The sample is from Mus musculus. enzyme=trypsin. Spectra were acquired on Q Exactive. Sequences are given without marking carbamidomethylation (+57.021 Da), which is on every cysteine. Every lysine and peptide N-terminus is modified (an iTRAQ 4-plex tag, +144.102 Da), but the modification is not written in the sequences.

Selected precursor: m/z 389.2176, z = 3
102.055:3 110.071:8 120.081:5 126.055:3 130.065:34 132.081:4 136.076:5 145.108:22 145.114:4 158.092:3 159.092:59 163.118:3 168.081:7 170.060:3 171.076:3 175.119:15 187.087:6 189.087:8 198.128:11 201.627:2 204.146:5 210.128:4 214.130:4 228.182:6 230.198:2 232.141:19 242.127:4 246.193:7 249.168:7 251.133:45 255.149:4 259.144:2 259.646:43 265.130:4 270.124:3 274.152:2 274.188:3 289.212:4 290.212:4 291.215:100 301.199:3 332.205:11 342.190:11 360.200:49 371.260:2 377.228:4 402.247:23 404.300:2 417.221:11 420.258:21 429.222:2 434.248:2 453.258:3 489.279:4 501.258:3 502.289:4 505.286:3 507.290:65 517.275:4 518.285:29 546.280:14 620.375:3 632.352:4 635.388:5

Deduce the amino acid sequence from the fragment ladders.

With m/z 389.2176 and charge 3+, the precursor has a neutral mass of 1164.631 Da.

y-ion ladder, read starting at the C-terminus, from H2O plus a proton (19.018):
y1 291.215: +272.197 = K(+144.10)
y2 420.258: +129.043 = E
y3 507.290: +87.032 = S
y4 620.375: +113.085 = L/I
Delta (MH+ - last y): 545.26 = an unread stretch

b ions, from the N-terminus, starting at a proton (1.007):
b1 232.141: +231.134 = S with the terminal +144.10
b2 360.200: +128.059 = Q
b3 546.280: +186.080 = W

We match the spectrum to SQWLSEK, calculated mass 1164.638 Da. The ladders do not distinguish L from I.

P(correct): 0.99
Matched peaks: {"291.215": "y1", "507.290": "y3", "159.092": "immonium W", "360.200": "b2", "518.285": "a3", "402.247": "y2-H2O", "145.108": "intact tag", "420.258": "y2", "232.141": "b1", "546.280": "b3", "342.190": "b2-H2O", "332.205": "a2", "204.146": "a1", "489.279": "y3-H2O", "102.055": "immonium E", "620.375": "y4", "274.188": "y1-NH3", "201.627": "y2-H2O²⁺"}